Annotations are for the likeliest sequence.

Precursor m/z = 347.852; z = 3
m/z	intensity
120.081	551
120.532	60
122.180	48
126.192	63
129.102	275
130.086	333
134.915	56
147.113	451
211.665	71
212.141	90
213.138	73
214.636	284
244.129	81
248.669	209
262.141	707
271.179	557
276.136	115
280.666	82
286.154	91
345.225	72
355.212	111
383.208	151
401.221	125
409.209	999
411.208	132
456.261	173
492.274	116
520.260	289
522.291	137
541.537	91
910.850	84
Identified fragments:
| m/z | ion |
|---|---|
| 120.081 | Imm-F |
| 129.102 | y1-H2O |
| 130.086 | y1-NH3 |
| 147.113 | y1 |
| 212.141 | b2-CH4SO |
| 244.129 | y2-H2O |
| 262.141 | y2 |
| 276.136 | b2 |
| 409.209 | y3 |
| 456.261 | b4-CH4SO |
| 520.260 | b4 |
| 522.291 | y4 |
ID: M[Oxidation]KPFIFDK
Conf.: 99%
Modifications: oxidation on M1
Molecular formula: C50H76N10O12S
Monoisotopic mass: 1040.5365 Da
Matched intensity: 63%
Backbone bonds with an ion: 5 of 7
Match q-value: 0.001
Protein match: Small ribosomal subunit protein uS2 (rpsB, A0A0D8FWS9)
Residues: 30-37
Organism: Ferrimicrobium acidiphilum
Precursor neutral mass: 1040.534 Da
Order not shown by the fragments: M1-K2, P3-F4

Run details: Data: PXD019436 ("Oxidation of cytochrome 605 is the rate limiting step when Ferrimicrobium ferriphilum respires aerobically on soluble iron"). Sample organism: Ferrimicrobium acidiphilum DSM 19497. Sample details: strain: DSM 19497; material: cells. Peptides were produced with trypsin as the protease. Fragmentation by HCD; spectra measured on Orbitrap Fusion.